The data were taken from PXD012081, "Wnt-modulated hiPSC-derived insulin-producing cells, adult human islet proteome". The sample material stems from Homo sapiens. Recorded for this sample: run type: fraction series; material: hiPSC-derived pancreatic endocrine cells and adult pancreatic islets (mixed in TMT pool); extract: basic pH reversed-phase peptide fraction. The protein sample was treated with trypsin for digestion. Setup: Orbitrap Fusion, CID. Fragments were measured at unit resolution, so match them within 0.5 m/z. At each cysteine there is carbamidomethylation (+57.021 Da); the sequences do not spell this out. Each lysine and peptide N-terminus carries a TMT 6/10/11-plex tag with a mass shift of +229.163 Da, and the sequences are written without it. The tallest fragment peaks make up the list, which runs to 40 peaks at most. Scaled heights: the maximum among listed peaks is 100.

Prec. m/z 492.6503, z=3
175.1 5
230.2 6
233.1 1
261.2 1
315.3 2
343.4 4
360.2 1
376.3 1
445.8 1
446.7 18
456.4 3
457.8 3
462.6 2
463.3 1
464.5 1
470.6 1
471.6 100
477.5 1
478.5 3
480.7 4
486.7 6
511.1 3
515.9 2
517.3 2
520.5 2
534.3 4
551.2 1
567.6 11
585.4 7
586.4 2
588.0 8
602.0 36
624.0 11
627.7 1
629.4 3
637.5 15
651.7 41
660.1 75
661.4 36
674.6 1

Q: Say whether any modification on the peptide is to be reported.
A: None.

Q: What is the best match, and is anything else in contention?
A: LLEKPYVR
Match probability: 99%
Other contenders: none found

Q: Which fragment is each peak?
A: {"b4²⁺": 471.6, "b7²⁺": 651.7, "b6²⁺": 602.0, "y5²⁺": 446.7, "y7²⁺": 567.6, "b3": 585.4, "precursor-H2O³⁺": 486.7, "y1": 175.1, "y4": 534.3, "b1": 343.4, "b2": 456.4, "y6²⁺": 511.1, "a1": 315.3, "b3+i": 586.4}

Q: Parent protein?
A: Protein PRRC2C (PRRC2C, Q9Y520), residues 1317 to 1324.

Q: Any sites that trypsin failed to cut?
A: No missed cleavages.

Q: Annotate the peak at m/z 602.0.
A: The ion b6²⁺ gives the peak at m/z 602.0; it corresponds to the first 6 residues (LLEKPY), charge 2+.